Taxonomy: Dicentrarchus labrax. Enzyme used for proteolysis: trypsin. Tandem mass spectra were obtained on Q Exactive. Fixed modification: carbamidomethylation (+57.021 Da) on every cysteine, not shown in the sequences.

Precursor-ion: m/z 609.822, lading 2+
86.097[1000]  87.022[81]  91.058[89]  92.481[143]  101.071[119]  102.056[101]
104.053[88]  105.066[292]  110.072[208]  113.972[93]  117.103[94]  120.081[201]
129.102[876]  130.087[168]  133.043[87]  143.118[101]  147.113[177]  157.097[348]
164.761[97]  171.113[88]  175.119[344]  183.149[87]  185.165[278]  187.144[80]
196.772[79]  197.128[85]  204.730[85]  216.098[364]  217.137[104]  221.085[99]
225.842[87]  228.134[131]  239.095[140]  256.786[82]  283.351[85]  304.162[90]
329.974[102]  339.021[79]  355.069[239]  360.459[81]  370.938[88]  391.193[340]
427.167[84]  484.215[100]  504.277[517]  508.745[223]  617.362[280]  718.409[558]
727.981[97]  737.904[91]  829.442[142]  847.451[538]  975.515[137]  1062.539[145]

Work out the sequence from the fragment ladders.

The precursor, m/z 609.822 with charge state 2+, has neutral mass 1217.629 Da.

y ions: C-terminus first, starting mass water plus a proton (19.018):
y1 175.119: +156.101 = R
y2 304.162: +129.043 = E
y3 391.193: +87.031 = S
y4 504.277: +113.084 = L/I
y5 617.362: +113.085 = L/I
y6 718.409: +101.047 = T
y7 847.451: +129.042 = E
y8 975.515: +128.064 = Q
y9 1062.539: +87.024 = S
From the final y ion to the full peptide (MH+): 156.10 = maybe R, or G + V; order not shown

Partial sequence: {156.10}SQETLLSER. Leu and Ile weigh the same, so both are written L.

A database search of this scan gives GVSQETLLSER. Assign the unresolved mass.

156.10: GV, 156.090 by calculation
Peptide mass: 1217.625 Da (calculated).

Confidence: 99%
Assignments: 175.12 -> y1, 304.16 -> y2, 391.19 -> y3, 504.28 -> y4, 617.36 -> y5, 718.41 -> y6, 847.45 -> y7, 975.52 -> y8, 1062.54 -> y9, 157.10 -> b2, 829.44 -> y7-H2O, 129.10 -> a2, 216.10 -> internal-SQ, 86.10 -> imm L/I, 101.07 -> imm Q, 102.06 -> imm E